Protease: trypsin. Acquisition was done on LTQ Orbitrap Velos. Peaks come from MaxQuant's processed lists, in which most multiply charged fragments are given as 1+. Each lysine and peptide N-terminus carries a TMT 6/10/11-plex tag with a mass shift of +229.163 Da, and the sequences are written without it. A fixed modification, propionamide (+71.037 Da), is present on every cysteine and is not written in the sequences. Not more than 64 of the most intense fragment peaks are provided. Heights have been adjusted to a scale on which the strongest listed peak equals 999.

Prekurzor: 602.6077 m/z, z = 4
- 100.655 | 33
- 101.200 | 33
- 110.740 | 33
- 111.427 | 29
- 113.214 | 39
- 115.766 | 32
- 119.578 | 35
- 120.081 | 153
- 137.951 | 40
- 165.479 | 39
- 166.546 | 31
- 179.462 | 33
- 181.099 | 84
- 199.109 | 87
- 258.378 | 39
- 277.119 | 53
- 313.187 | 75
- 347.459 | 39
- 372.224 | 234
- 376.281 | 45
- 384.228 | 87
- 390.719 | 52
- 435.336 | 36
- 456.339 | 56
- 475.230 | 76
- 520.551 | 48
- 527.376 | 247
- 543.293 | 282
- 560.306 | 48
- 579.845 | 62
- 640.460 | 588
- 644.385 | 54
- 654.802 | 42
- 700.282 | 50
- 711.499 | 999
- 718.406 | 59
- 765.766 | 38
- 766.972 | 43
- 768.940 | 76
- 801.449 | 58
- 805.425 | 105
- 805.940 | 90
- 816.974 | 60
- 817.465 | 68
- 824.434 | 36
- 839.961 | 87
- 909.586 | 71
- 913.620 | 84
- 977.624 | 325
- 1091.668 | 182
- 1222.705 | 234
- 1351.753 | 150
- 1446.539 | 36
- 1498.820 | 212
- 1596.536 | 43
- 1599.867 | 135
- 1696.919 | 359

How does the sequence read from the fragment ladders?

The precursor ion (m/z 602.6077, charge 4+) has a neutral mass of 2406.402 Da.

y series | from C-terminus | start H2O + H+ (19.018):
y 977.624: +958.606 = an unassigned stretch
y 1091.668: +114.044 = N
y 1222.705: +131.037 = M
y 1351.753: +129.048 = E
y 1498.820: +147.067 = F
y 1599.867: +101.047 = T
y 1696.919: +97.052 = P
From the end of the y ladder to the whole peptide (MH+): 710.49 = an unassigned stretch

Reading from the N-terminal end, the b series starts at a proton (1.007):
b2 456.339: +455.332 = tentatively L/I + L/I, after taking off the terminal +229.16
b3 527.376: +71.037 = A
b4 640.460: +113.084 = L/I
b5 711.499: +71.039 = A

From these steps alone: {455.332}ALAPTFEMN{958.606}. L = Leu or Ile.

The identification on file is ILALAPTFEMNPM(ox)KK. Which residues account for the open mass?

455.332 Da is (tmt)-IL, whose residues add up to 455.331.
958.606 Da is PM(ox)K(tmt)K(tmt), whose residues add up to 958.604.
Its calculated mass is 2406.399 Da, and the precursor gives 2406.402.

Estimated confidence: near certain
Ions assigned: y4 = 977.624, y5 +N = 1091.668, y6 +M = 1222.705, y7 +E = 1351.753, y8 +F = 1498.820, y9 +T = 1599.867, y10 +P = 1696.919, b2 +IL = 456.339, b3 +A = 527.376, b4 +L = 640.460, b5 +A = 711.499, y4-CH4SO = 913.620, y10-H2O^2+ = 839.961, int(PT-H2O) = 181.099, int(PT) = 199.109, int(FE) = 277.119, imm. F = 120.081